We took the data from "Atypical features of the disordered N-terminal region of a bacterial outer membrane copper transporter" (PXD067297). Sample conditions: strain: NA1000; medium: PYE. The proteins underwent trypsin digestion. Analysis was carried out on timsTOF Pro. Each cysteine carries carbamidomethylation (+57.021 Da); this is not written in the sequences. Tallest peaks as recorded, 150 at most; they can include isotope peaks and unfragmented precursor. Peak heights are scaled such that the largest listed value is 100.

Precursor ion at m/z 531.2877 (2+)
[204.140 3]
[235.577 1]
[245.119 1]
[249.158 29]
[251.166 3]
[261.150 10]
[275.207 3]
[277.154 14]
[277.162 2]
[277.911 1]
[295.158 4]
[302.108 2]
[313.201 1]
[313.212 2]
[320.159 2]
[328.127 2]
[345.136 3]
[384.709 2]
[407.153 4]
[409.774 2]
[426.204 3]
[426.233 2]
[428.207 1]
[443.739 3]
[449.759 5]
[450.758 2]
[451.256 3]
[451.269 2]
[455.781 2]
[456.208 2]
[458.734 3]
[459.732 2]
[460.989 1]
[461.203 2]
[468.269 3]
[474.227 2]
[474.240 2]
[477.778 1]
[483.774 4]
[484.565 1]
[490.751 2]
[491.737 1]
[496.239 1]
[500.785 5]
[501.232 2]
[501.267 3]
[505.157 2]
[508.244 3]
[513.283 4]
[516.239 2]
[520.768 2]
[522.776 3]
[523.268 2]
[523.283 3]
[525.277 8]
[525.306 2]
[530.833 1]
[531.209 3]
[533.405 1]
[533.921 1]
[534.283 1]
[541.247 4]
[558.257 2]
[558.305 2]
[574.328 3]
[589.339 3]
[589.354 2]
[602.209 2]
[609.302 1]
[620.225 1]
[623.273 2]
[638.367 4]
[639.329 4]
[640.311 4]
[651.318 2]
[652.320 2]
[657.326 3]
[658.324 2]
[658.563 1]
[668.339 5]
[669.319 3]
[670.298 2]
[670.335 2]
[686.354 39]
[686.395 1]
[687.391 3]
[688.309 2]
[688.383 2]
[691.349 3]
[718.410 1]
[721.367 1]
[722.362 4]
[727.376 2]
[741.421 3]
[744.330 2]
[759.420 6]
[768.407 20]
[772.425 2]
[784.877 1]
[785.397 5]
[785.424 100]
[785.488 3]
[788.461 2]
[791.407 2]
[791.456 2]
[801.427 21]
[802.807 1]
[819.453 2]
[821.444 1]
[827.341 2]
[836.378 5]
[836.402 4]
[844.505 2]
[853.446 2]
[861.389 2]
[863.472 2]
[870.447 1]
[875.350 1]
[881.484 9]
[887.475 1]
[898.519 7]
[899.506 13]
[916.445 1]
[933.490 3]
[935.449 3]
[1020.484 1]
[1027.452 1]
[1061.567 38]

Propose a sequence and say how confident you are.
YLVGRPDNK
Match probability: 98%

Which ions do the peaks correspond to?
249.158: a2+, 261.150: y2+, 277.154: b2+, 384.709: y7-NH3++, 449.759: y8++, 456.208: y4-NH3+, 522.776: prec-NH3++, 589.339: b5+, 668.339: y6-H2O+, 669.319: y6-NH3+, 686.354: y6+, 686.395: b6+, 768.407: y7-NH3+, 785.424: y7+, 801.427: b7+, 881.484: y8-NH3+, 898.519: y8+, 1061.567: prec+

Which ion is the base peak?
m/z 785.424 is identified as y7+, representing the last 7 residues (VGRPDNK), charge 1+.